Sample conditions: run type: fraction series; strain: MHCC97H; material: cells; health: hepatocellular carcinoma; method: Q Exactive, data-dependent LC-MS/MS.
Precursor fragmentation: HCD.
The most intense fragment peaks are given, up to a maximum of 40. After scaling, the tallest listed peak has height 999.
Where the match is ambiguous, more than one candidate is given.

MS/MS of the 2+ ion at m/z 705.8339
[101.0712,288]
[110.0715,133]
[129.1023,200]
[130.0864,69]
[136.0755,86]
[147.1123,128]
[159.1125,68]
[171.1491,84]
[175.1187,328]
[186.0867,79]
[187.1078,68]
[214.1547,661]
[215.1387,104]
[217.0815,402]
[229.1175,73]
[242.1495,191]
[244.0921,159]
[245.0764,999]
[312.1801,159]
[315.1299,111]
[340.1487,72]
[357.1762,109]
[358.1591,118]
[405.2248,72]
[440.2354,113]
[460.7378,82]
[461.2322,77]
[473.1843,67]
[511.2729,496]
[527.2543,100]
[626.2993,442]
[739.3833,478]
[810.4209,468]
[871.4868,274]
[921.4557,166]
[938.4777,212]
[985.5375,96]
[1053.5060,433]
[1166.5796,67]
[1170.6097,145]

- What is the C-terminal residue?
  Arginine [R].

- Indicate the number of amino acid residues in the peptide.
  Peptide length = 12 residues.

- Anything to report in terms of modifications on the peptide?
  Nope.

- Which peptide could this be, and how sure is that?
  DEIDQALDAQHR 99%

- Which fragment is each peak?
  101.07 -> Imm-Q, 110.07 -> Imm-H, 175.12 -> y1, 217.08 -> a2, 229.12 -> internal-ID, 244.09 -> internal-DQ, 245.08 -> b2, 312.18 -> y2, 315.13 -> internal-DQA, 340.15 -> b3-18, 357.18 -> internal-IDQ, 358.16 -> b3, 440.24 -> y3, 460.74 -> y8-18(2+), 461.23 -> y8-17(2+), 473.18 -> b4, 511.27 -> y4, 527.25 -> y9(2+), 626.30 -> y5, 739.38 -> y6, 810.42 -> y7, 921.46 -> y8-17, 938.48 -> y8, 1053.51 -> y9, 1166.58 -> y10

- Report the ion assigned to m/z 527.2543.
  Ion y9(2+) is the peak at m/z 527.2543: the last 9 residues (DQALDAQHR), charge 2+.

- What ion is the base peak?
  The ion observed at m/z 245.0764 is b2. It represents the first 2 residues (DE), charge 1+.

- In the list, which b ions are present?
  b2, b3 and b4.